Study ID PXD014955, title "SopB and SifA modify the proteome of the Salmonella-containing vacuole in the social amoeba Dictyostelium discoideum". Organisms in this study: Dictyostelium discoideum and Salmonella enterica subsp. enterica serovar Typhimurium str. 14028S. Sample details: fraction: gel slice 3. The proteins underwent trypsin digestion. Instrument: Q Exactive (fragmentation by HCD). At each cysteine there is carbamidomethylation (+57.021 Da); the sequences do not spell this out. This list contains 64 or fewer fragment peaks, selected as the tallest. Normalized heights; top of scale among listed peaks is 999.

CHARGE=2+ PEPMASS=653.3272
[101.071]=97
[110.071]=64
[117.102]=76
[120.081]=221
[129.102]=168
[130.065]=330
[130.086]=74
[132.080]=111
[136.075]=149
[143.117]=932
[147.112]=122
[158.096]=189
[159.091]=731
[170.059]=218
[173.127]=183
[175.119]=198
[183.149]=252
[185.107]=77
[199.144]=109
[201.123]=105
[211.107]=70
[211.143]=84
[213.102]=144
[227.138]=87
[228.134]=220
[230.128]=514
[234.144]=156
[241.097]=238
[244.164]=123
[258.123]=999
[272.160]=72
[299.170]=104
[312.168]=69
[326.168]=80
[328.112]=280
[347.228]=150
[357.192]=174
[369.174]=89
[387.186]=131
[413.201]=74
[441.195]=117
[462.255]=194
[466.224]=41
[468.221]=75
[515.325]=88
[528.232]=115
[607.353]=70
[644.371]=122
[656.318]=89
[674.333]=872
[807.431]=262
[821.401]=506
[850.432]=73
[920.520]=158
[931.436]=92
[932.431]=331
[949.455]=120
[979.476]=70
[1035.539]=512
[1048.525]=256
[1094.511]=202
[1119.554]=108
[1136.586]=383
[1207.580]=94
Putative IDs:
  WAVQFPDDLSK (prob. 0.99)
Modifications: none
Chemical formula: C61H88N14O18
Monoisotopic mass: 1304.6401 Da
Precursor error: -0.2 ppm
Cleavages seen: 9 of 10
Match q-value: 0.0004
Neutral mass: 1304.640 Da
Order taken from the database: P6-D7
Assignments: {"immonium Q": 101.07, "immonium F": 120.08, "y(1)-18": 129.10, "y(1)-17": 130.09, "y(1)": 147.11, "immonium W": 159.09, "internal LS-28": 173.13, "internal LS": 201.12, "internal VQ": 228.13, "a(2)": 230.13, "y(2)": 234.14, "b(2)": 258.12, "internal AVQ": 299.17, "internal PDD": 328.11, "y(3)": 347.23, "b(3)": 357.19, "internal PDDL": 441.20, "y(4)": 462.26, "y(8)-18^2": 466.22, "b(4)-17": 468.22, "internal PDDLS": 528.23, "y(6)-18": 656.32, "y(6)": 674.33, "y(7)": 821.40, "y(8)-17": 932.43, "y(8)": 949.46, "y(9)": 1048.53, "y(10)": 1119.55}